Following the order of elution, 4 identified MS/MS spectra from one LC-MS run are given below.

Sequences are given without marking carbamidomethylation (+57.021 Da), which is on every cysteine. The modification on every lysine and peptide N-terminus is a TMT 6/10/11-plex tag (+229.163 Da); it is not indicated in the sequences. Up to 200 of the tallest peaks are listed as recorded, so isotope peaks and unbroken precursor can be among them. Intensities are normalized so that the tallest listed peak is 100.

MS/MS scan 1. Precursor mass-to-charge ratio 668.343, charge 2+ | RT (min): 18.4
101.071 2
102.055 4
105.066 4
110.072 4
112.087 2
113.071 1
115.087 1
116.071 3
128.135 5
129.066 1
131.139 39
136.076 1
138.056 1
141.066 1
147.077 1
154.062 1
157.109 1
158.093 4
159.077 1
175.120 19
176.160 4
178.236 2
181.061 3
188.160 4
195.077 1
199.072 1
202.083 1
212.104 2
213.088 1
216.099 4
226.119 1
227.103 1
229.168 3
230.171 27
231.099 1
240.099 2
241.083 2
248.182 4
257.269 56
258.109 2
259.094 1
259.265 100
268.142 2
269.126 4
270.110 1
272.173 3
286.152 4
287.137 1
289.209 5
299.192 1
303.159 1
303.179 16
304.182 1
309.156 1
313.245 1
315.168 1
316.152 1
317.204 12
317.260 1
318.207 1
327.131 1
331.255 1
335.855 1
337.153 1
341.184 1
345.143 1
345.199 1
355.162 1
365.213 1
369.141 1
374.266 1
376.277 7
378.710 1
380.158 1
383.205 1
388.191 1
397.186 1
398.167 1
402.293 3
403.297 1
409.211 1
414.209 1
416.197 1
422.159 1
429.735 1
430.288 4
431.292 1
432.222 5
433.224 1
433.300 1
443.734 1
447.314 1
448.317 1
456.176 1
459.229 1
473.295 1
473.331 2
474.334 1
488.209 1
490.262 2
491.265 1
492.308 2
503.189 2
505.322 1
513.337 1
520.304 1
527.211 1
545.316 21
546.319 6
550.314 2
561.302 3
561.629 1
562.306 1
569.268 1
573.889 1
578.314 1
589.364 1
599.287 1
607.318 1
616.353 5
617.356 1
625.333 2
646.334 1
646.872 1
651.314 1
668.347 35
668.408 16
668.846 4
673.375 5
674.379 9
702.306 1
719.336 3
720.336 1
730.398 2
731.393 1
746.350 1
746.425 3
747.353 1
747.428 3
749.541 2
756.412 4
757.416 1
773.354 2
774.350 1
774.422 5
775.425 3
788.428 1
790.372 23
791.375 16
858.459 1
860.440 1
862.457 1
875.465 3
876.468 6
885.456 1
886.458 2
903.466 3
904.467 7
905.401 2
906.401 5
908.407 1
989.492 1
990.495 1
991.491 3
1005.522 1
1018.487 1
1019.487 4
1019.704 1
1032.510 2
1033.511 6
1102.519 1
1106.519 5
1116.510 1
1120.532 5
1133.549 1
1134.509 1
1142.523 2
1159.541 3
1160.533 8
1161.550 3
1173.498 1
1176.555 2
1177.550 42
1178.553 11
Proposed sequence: SIDAGTEEQR via the M+1 peak
Probability correct: 0.99
Elemental formula: C51[13C]4H92N15[15N]O22; Share of listed intensity explained: 41%; Bond coverage: 9 of 9; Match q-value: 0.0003; From protein: Histidinol dehydrogenase (hisD, O34651); Species: Bacillus subtilis; Precursor neutral mass: 1334.671 Da (M+1 peak)
Fragment matches: 101.071 is imm(Q), 102.055 is imm(E), 112.087 is imm(R-NH3), 128.135 is reporter ion, 131.139 is reporter ion, 157.109 is y1-H2O, 158.093 is y1-NH3, 175.120 is y1, 230.171 is intact tag, 286.152 is y2-NH3, 289.209 is a1, 303.179 is y2, 304.182 is y2 M+1, 317.204 is b1, 318.207 is b1 M+1, 345.143 is DAGT internal, 402.293 is a2, 403.297 is a2 M+1, 414.209 is y3-H2O, 430.288 is b2, 431.292 is b2 M+1, 432.222 is y3, 433.224 is y3 M+1, 545.316 is b3, 546.319 is b3 M+1, 616.353 is b4, 617.356 is b4 M+1, 673.375 is b5, 674.379 is b5 M+1, 702.306 is y6-NH3, 719.336 is y6, 720.336 is y6 M+1, 746.425 is a6, 747.428 is a6 M+1, 756.412 is b6-H2O, 757.416 is b6-H2O M+1, 774.422 is b6, 775.425 is b6 M+1, 790.372 is y7, 791.375 is y7 M+1, 875.465 is a7, 876.468 is a7 M+1, 885.456 is b7-H2O, 886.458 is b7-H2O M+1, 903.466 is b7, 904.467 is b7 M+1, 905.401 is y8, 906.401 is y8 M+1, 1018.487 is y9, 1019.487 is y9 M+1, 1032.510 is b8, 1033.511 is b8 M+1

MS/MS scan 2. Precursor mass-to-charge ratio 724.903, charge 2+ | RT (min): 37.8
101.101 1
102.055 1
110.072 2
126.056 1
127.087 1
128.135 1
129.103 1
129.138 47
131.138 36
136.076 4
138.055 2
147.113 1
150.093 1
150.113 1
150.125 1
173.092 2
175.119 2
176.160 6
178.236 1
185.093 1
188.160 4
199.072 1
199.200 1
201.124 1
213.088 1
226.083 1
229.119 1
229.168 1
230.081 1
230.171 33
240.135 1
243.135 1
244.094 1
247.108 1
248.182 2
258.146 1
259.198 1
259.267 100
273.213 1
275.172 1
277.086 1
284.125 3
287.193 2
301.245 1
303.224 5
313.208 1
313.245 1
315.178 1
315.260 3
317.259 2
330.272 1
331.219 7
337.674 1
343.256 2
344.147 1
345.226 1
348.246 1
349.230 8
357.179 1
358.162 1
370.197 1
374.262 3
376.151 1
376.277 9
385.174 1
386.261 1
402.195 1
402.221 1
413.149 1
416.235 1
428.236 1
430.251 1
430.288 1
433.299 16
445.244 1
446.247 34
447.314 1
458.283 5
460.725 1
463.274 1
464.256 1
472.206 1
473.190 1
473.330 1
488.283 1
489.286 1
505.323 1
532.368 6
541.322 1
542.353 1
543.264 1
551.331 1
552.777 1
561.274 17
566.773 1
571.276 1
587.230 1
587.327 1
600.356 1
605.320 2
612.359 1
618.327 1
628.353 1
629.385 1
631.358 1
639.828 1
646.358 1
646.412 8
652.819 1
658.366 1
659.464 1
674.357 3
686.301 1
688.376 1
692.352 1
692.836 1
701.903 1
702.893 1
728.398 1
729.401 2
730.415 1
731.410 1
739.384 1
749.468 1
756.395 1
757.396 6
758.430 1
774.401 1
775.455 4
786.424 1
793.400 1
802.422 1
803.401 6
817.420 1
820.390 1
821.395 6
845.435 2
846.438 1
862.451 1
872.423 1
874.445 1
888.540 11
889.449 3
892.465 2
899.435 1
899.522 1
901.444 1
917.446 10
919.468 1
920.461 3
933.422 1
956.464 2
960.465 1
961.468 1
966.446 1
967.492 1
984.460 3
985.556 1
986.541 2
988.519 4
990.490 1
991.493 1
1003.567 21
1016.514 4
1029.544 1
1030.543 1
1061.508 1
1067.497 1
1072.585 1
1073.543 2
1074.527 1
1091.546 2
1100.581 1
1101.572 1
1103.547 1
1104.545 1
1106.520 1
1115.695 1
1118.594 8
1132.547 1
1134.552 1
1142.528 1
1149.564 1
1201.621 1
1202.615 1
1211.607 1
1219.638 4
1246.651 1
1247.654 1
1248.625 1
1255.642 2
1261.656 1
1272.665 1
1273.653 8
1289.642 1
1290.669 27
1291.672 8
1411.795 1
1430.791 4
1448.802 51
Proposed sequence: TN(+0.98)DIENVGK
Probability correct: 0.99
Elemental formula: C56[13C]8H107N13[15N]2O22; Share of listed intensity explained: 53%; Bond coverage: 8 of 8; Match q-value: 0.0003; From protein: Alanine--tRNA ligase (alaS, O34526); Species: Bacillus subtilis; Precursor neutral mass: 1447.791 Da
Fragment matches: 102.055 is imm(E), 128.135 is reporter ion, 129.138 is reporter ion, 131.138 is reporter ion, 230.171 is intact tag, 303.224 is a1, 331.219 is b1, 344.147 is N(+0.98)DI internal, 357.179 is IEN internal, 358.162 is DIE internal, 376.277 is y1, 428.236 is b2-H2O, 433.299 is y2, 446.247 is b2, 472.206 is DIEN internal, 473.190 is N(+0.98)DIE internal, 532.368 is y3, 543.264 is b3-H2O, 561.274 is b3, 629.385 is y4-NH3, 646.412 is y4, 674.357 is b4, 758.430 is y5-NH3, 775.455 is y5, 803.401 is b5, 888.540 is y6, 889.449 is a6, 899.435 is b6-H2O, 917.446 is b6, 985.556 is y7-H2O, 986.541 is y7-NH3, 988.519 is a7, 1003.567 is y7, 1016.514 is b7, 1073.543 is b8, 1100.581 is y8-H2O, 1101.572 is y8-NH3, 1118.594 is y8, 1448.802 is precursor

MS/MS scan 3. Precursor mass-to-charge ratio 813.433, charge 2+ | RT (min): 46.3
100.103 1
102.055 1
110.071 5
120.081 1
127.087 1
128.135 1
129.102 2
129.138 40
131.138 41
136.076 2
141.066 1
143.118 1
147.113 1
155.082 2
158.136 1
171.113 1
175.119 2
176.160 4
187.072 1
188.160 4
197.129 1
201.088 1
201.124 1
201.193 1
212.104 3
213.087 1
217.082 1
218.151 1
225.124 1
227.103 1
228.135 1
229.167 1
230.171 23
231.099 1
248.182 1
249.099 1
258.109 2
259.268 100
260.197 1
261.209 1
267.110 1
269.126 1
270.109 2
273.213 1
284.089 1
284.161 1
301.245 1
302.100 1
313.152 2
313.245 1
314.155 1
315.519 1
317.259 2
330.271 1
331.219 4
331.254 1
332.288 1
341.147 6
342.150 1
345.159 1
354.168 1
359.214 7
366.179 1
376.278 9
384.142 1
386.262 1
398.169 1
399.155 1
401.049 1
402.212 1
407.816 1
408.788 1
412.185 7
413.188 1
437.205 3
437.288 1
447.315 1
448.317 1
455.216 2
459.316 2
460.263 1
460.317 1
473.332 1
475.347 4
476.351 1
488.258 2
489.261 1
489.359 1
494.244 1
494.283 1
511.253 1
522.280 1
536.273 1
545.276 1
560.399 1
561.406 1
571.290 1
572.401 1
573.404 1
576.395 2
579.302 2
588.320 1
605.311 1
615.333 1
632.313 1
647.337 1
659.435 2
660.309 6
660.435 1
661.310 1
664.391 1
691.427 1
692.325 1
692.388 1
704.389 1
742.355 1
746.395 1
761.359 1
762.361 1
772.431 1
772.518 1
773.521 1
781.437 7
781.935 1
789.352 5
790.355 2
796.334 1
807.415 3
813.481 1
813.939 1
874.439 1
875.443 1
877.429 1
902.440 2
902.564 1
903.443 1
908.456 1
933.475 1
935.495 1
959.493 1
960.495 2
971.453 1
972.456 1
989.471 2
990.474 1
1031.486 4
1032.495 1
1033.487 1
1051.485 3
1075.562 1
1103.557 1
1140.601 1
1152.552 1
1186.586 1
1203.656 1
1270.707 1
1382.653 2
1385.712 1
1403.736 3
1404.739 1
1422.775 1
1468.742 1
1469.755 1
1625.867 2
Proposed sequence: EEGDEISLM(+15.99)K via the M+1 peak
Probability correct: 0.90
Elemental formula: C63[13C]8H119N13[15N]2O25S; Share of listed intensity explained: 40%; Bond coverage: 8 of 9; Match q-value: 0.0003; From protein: Vegetative protein 296 (sufC, P80866); Species: Bacillus subtilis; Precursor neutral mass: 1624.851 Da (M+1 peak)
Fragment matches: 102.055 is imm(E), 128.135 is reporter ion, 129.138 is reporter ion, 131.138 is reporter ion, 230.171 is intact tag, 331.219 is a1, 359.214 is b1, 376.278 is y1, 459.316 is y2-CH4SO, 460.263 is a2, 460.317 is y2-CH4SO M+1, 488.258 is b2, 489.261 is b2 M+1, 545.276 is b3, 572.401 is y3-CH4SO, 573.404 is y3-CH4SO M+1, 632.313 is a4, 659.435 is y4-CH4SO, 660.309 is b4, 660.435 is y4-CH4SO M+1, 661.310 is b4 M+1, 761.359 is a5, 762.361 is a5 M+1, 772.518 is y5-CH4SO, 773.521 is y5-CH4SO M+1, 789.352 is b5, 790.355 is b5 M+1, 874.439 is a6, 875.443 is a6 M+1, 902.440 is b6, 903.443 is b6 M+1, 971.453 is b7-H2O, 972.456 is b7-H2O M+1, 989.471 is b7, 990.474 is b7 M+1

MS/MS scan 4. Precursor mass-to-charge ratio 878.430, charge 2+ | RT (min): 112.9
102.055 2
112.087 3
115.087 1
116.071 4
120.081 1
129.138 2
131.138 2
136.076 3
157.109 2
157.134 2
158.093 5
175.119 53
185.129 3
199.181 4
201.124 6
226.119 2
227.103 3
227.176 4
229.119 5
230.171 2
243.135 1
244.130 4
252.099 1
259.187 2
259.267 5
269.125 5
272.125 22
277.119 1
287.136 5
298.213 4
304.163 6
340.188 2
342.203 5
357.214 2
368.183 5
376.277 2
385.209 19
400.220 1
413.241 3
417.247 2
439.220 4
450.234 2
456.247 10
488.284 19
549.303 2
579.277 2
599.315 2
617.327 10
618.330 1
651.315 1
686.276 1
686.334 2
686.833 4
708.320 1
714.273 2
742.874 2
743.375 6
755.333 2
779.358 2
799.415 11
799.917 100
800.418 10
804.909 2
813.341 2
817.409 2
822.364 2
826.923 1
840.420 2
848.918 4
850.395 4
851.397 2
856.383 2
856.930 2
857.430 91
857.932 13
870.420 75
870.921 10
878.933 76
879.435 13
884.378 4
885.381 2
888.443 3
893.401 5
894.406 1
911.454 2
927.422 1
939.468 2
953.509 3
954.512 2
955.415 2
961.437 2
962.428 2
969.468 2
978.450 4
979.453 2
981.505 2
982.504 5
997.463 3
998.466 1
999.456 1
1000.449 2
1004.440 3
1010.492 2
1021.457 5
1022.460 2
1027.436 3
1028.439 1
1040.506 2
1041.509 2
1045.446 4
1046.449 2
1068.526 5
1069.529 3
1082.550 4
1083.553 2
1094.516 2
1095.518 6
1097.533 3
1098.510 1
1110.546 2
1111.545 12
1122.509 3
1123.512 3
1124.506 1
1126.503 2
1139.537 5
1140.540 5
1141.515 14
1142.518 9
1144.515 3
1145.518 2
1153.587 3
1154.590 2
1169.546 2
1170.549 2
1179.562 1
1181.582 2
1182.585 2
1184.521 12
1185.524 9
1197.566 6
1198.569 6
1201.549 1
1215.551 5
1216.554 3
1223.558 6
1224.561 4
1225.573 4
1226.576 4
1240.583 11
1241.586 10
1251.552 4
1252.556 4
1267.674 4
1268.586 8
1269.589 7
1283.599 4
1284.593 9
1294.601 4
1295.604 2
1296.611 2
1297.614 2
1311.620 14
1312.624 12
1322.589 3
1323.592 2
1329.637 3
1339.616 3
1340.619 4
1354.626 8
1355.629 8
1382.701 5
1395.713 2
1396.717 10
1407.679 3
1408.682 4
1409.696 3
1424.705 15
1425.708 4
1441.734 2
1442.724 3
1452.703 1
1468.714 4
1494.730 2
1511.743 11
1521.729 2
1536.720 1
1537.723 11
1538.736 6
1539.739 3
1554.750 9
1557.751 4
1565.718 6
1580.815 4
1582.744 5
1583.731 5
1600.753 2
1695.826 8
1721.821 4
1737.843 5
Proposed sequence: ESLSALEAAEAIER + a calcium ion in place of two protons (+37.947 Da) (site open)
Probability correct: 0.90
From protein: Glycerate kinase (glxK, P42100); Species: Bacillus subtilis; Precursor neutral mass: 1754.845 Da
Fragment matches: 102.055 is imm(E), 112.087 is imm(R-NH3), 129.138 is reporter ion, 131.138 is reporter ion, 157.109 is y1-H2O, 158.093 is y1-NH3, 175.119 is y1, 230.171 is intact tag, 272.125 is EAA internal, 287.136 is y2-NH3, 304.163 is y2, 385.209 is ALEA internal, 400.220 is y3-NH3, 417.247 is y3, 488.284 is y4, 579.277 is b3-H2O, 599.315 is y5-H2O, 617.327 is y5, 618.330 is y5 M+1, 755.333 is b5, 870.420 is y8-H2O, 888.443 is y8, 997.463 is b7, 998.466 is b7 M+1, 1068.526 is b8, 1069.529 is b8 M+1, 1111.545 is a9, 1139.537 is b9, 1140.540 is b9 M+1, 1268.586 is b10, 1269.589 is b10 M+1, 1339.616 is b11, 1340.619 is b11 M+1, 1452.703 is b12

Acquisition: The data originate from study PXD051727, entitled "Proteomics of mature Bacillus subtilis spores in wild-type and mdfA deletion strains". Sample: Bacillus subtilis PY79. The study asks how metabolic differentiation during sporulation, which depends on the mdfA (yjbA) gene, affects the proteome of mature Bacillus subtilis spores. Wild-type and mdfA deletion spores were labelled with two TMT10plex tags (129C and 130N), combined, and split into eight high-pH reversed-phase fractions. Sample conditions: strain: PY79; material: mature spores; extract: high pH reversed-phase peptide fraction; fraction: 1. Digestion was done with trypsin. The instrument used was Orbitrap Fusion.